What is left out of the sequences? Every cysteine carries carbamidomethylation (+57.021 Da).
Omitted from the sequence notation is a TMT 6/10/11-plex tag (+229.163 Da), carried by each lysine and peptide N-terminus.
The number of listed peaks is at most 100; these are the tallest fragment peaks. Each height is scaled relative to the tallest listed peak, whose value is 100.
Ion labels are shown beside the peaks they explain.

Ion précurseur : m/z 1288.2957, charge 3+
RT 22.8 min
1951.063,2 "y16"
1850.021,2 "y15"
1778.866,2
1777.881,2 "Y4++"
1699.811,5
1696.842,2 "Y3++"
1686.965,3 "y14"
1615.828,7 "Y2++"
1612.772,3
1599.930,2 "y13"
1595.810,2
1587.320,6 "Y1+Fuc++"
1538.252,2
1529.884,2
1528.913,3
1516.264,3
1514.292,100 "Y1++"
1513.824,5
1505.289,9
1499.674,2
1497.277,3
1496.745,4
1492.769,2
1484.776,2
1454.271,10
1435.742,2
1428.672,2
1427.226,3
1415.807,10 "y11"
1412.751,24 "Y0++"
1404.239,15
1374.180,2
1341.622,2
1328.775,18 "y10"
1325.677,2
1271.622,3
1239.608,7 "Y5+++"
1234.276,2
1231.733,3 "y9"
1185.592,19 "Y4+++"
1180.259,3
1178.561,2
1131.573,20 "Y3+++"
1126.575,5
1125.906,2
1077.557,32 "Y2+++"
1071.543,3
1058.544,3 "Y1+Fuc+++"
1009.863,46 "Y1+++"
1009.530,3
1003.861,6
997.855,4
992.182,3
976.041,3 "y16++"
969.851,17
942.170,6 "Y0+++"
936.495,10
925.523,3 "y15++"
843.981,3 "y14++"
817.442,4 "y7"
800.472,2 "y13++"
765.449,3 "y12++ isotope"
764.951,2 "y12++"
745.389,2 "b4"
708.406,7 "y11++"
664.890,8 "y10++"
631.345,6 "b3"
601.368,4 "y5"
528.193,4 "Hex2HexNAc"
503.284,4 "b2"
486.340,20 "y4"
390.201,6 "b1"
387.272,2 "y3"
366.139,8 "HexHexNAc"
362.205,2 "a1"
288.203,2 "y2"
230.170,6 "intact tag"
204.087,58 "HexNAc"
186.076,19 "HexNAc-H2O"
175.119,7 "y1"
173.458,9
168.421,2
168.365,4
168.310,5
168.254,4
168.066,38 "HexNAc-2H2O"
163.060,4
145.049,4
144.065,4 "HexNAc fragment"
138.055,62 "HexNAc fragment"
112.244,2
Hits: {"CLQN[Glycan:HexNAc2Hex3Fuc1]ETYSALSPGKSEDVVLR": "good, 90%"}
Elemental formula: C156[13C]8H270N32[15N]2O69S | Theoretical neutral mass: 3861.8594 Da | Explained intensity: 77% | Cleavages seen: 18 of 20 | From protein: Acrosin-binding protein (ACRBP, Q8NEB7) | Protein positions: 509-529

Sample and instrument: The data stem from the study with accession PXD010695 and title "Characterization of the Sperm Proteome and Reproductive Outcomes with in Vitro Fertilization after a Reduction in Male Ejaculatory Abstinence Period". Taxonomy: Homo sapiens. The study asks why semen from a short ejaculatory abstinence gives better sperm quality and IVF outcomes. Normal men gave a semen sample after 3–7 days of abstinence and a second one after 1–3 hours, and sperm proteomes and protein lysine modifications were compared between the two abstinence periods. Sample details: material: sperm from semen; clinical group: normal. Protease: trypsin. Run on Orbitrap Fusion, fragmented with HCD.